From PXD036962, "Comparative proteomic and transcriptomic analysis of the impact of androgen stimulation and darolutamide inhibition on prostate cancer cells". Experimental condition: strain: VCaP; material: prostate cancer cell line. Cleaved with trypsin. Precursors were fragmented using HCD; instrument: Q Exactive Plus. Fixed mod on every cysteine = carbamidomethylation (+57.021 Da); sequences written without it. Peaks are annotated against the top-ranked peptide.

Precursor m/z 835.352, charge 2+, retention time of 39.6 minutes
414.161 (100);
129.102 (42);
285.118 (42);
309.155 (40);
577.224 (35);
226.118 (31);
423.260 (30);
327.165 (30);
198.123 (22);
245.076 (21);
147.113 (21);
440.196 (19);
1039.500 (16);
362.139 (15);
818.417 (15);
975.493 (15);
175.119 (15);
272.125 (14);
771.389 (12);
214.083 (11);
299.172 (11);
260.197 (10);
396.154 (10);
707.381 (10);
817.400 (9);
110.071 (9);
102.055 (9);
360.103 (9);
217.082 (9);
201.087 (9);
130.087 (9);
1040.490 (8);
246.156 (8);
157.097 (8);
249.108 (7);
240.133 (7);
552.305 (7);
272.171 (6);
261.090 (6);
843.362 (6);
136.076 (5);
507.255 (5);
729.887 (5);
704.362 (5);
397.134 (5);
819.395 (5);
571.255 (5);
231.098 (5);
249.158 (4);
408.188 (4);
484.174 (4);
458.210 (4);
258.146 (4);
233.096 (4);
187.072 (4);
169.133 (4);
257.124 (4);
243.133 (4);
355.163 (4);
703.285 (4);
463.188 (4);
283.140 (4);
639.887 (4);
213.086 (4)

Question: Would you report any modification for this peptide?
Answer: Yes, namely oxidation on M14.

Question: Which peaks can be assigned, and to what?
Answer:
147.11  y1
408.19  y3
571.26  y4
843.36  y7
1039.50  y9
157.10  b2
272.13  b3
130.09  y1-NH3
507.26  y4-CH4SO
975.49  y9-CH4SO
129.10  a2
102.06  immonium E
136.08  immonium Y

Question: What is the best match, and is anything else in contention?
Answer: GVDEDDPVNSAYNM[Oxidation]K
Posterior probability: 99%

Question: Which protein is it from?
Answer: Spatacsin (SPG11, Q96JI7), residues 312 to 326.

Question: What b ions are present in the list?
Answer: b2 and b3.